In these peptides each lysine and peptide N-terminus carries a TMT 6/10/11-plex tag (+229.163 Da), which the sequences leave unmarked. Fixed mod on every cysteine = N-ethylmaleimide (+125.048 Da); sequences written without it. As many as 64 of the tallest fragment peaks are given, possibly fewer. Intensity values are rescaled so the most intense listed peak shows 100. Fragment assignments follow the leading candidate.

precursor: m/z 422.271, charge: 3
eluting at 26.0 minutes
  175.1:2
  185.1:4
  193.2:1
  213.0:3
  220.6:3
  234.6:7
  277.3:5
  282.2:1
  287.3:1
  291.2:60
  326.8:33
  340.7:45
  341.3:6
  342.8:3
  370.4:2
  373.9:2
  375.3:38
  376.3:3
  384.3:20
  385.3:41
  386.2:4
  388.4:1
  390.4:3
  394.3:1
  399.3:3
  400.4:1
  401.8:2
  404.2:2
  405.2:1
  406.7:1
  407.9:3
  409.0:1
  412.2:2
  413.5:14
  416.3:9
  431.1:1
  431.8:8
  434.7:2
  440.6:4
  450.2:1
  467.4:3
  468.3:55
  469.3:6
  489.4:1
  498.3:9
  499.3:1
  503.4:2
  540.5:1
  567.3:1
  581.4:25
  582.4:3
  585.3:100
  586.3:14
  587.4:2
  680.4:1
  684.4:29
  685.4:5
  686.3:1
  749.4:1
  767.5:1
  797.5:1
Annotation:
m/z 385.3: y3 +PLR
m/z 498.3: y4 +I
m/z 585.3: y5 +S
m/z 684.4: y6 +V
m/z 342.8: y6 2+
m/z 399.3: y7 2+ +L
m/z 234.6: b2 2+ +TH
m/z 581.4: b3 +L
m/z 291.2: b3 2+
m/z 340.7: b4 2+ +V
m/z 384.3: b5 2+ +S
m/z 390.4: y7-H2O 2+
m/z 375.3: b5-H2O 2+
m/z 431.8: b6-H2O 2+
m/z 416.3: precursor-H2O 3+
m/z 386.2: y3 M+1
m/z 499.3: y4 M+1
m/z 582.4: b3 M+1
m/z 586.3: y5 M+1
m/z 685.4: y6 M+1
Plausible peptides: {"THLVSIPLR": "firm, 99%"}
Calculated monoisotopic mass: 1263.7866 Da
Matched intensity: 70%
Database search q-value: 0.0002
Measured neutral mass: 1263.791 Da
Residues whose order the peaks leave open: T1-H2, P7-R9

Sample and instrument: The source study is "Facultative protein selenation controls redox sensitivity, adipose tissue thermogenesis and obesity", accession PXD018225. The origin of the sample is Mus musculus. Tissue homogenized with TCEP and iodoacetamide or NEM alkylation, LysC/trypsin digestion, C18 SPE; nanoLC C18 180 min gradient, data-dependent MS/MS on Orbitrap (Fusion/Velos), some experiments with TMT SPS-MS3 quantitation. Proteolytic enzyme: trypsin. Tandem mass spectra were obtained on LTQ Orbitrap Velos by means of CID fragmentation. MS2 resolution: low (0.5 m/z tolerance).